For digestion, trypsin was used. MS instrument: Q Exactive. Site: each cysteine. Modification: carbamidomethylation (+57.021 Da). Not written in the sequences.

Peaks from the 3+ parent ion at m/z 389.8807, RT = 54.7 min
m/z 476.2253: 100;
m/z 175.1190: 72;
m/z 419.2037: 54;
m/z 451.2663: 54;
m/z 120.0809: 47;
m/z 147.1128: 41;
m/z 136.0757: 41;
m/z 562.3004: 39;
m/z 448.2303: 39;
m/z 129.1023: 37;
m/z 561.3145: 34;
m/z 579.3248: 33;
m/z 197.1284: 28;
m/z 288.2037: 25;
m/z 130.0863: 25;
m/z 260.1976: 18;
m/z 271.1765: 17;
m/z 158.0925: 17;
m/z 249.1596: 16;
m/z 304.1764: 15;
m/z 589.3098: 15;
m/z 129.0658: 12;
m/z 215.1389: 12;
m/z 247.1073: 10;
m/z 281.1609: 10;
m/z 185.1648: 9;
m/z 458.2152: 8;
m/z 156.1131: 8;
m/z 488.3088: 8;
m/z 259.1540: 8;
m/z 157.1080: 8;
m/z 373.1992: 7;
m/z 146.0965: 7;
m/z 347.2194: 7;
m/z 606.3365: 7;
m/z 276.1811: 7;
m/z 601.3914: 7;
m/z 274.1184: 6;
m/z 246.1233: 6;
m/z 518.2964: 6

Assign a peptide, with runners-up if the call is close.
RFN(+0.98)GLQYLR (0.99)

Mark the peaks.
  476.2253 b4+
  175.1190 y1+
  419.2037 b3+
  451.2663 y3+
  120.0809 immonium F
  136.0757 immonium Y
  562.3004 y4-NH3+
  448.2303 a4+
  561.3145 y4-H2O+
  579.3248 y4+
  288.2037 y2+
  271.1765 y2-NH3+
  158.0925 y1-NH3+
  304.1764 b2+
  589.3098 b5+
  458.2152 b4-H2O+
  157.1080 y1-H2O+
  276.1811 a2+
  518.2964 int(LQYL)